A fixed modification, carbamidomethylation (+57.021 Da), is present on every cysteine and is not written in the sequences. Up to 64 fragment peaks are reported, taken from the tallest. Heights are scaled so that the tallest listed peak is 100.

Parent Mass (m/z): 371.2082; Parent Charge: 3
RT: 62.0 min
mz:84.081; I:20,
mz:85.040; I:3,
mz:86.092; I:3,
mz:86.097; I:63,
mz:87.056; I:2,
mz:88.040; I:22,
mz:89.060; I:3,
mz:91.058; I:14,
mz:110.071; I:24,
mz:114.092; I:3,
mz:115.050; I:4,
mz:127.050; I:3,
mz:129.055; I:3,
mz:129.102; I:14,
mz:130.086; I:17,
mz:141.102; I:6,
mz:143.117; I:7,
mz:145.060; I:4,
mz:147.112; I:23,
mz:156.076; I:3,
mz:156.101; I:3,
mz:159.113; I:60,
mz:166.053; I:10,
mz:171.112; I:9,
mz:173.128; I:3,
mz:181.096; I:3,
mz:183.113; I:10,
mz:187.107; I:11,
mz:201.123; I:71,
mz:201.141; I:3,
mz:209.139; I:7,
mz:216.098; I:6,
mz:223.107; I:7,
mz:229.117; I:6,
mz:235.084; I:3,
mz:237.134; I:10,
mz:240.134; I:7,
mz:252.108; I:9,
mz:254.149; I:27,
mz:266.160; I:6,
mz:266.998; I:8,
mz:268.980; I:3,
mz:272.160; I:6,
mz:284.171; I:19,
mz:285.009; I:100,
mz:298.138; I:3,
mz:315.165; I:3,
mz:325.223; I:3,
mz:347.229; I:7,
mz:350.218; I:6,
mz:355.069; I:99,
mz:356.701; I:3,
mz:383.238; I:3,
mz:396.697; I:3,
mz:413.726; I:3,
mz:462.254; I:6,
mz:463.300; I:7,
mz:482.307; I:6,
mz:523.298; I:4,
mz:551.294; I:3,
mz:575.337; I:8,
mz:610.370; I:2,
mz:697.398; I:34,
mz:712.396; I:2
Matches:
1. DLSVSQVVHK | near certain, 99%
Molecular formula: C48H82N14O16
Matched intensity: 39%
Bond coverage: 7 of 9
Observed mass: 1110.603 Da
Interpreted peaks: y1 = 147.112, y2 = 284.171, y3 = 383.238, y4 = 482.307, y5 = 610.370, y6 = 697.398, b2 = 229.117, y1-H2O = 129.102, y1-NH3 = 130.086, y2-H2O = 266.160, b3-H2O = 298.138, a1 = 88.040, a2 = 201.123, int VSQ = 315.165, imm(K-NH3) = 84.081, imm(L/I) = 86.097, imm(H) = 110.071

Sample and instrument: Protease used: trypsin. Instrument = Q Exactive Plus.